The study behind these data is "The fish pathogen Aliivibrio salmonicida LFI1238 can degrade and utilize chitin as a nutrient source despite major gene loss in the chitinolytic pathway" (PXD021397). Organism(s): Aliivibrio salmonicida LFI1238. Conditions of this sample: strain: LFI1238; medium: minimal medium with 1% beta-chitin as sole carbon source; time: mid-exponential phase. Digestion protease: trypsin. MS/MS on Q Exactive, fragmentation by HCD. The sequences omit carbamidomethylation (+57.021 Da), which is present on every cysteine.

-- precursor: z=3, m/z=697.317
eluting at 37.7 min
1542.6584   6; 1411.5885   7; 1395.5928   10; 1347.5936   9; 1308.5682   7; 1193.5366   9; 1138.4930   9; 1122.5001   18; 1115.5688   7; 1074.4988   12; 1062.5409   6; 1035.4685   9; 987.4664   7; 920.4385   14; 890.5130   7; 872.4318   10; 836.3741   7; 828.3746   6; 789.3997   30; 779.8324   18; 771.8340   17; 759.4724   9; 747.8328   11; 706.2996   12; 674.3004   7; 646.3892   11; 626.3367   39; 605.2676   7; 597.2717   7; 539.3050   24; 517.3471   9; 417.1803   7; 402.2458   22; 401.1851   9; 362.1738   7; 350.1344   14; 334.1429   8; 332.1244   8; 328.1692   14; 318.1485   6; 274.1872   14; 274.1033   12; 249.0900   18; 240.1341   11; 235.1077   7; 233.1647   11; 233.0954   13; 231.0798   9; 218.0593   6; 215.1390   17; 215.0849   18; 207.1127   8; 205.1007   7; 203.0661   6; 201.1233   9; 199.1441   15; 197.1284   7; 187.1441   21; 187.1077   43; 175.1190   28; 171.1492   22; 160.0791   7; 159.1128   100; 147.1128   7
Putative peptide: SVM(ox)TLFSDASDMYSHQVR, 0.99
Molecular formula: C88H136N24O31S2 | Theoretical neutral mass: 2088.9245 Da | From protein: Stringent starvation protein A (sspA, B6ELJ0) | Residues: 9-26 | Species: Aliivibrio salmonicida
Peak annotations: 175.12: y1; 274.19: y2; 402.25: y3; 539.31: y4; 626.34: y5; 789.40: y6; 920.44: y7; 1035.47: y8; 1122.50: y9; 1193.54: y10; 597.27: y10^2; 1308.57: y11; 1395.59: y12; 1542.66: y13; 771.83: y13^2; 828.37: y14^2; 187.11: b2; 334.14: b3; 417.18: b4-H2O; 159.11: a2; 187.14: internal TL-CO; 197.13: internal TL-H2O; 203.07: internal SD; 207.11: internal FS-CO; 215.14: internal TL; 231.08: internal M(ox)T-H2O; 235.11: internal FS; 249.09: internal M(ox)T; 274.10: internal SDA; 332.12: internal FSD-H2O; 350.13: internal FSD; 362.17: internal M(ox)TL